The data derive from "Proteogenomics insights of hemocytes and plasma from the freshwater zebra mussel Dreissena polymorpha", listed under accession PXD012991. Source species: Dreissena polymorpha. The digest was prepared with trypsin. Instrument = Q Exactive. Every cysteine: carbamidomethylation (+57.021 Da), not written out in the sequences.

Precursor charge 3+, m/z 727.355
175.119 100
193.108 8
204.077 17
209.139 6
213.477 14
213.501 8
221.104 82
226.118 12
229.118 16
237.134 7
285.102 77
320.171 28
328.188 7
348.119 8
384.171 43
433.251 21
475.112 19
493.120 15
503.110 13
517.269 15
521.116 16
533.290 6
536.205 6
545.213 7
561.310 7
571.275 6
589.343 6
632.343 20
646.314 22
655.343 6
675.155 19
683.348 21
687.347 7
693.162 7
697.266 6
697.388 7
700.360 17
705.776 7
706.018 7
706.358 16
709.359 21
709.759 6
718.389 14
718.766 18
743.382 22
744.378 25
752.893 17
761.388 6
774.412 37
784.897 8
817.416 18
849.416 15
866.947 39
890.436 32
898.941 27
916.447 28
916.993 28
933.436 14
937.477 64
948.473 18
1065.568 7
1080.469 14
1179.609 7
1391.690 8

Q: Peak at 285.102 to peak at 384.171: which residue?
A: The separation is 99.069, consistent with valine (V) at residue mass 99.068.

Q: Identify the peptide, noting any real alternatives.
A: M[+15.9949]HVVEIEM[+15.9949]NKYKENLDR
Estimated confidence: very strong

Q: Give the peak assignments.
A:
y1 175.119
b2-CH4SO 221.104
b2 285.102
b3-CH4SO 320.171
int(VVE) 328.188
b3 384.171
y4 517.269
y8(2+) 533.290
y5 646.314
p-CH4SO(3+) 706.018
p-CH4SO(3+) isotope 706.358
y12-CH4SO(2+) 752.893
y6 774.412
y12(2+) 784.897
y13-CH4SO(2+) 817.416
y13(2+) 849.416
y14-CH4SO(2+) 866.947
y14-NH3(2+) 890.436
y14(2+) 898.941
y7 937.477
y15(2+) 948.473
y8 1065.568
y9 1179.609
y11-CH4SO 1391.690

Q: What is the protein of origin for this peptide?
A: Myosin motor domain-containing protein (DPMN_026642, A0A9D4RDQ0), residues 747 to 763.